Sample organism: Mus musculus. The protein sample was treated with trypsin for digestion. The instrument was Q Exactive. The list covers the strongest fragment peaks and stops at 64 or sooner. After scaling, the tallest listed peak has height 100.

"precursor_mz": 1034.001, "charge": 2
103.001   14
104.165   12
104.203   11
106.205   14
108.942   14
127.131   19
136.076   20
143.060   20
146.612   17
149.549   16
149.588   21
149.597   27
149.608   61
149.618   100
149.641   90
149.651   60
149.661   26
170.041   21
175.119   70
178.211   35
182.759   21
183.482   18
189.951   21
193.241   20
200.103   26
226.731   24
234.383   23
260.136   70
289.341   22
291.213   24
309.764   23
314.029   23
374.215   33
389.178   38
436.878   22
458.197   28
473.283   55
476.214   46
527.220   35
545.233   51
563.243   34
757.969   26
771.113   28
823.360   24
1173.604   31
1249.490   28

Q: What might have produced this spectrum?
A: [iTRAQ4plex]-DESSPYAAMLAAQDVAQR
Posterior probability: 0.99

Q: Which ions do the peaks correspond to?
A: 175.12 = y1, 374.22 = y3, 473.28 = y4, 1173.60 = y11, 260.14 = b1, 389.18 = b2, 476.21 = b3, 563.24 = b4, 823.36 = b6, 458.20 = b3-H2O, 545.23 = b4-H2O, 136.08 = Imm-Y

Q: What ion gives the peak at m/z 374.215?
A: At m/z 374.215: y3, corresponding to the last 3 residues (AQR), charge 1+.

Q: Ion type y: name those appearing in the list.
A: y1, y3, y4 and y11.

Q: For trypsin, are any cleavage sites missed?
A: No missed cleavages.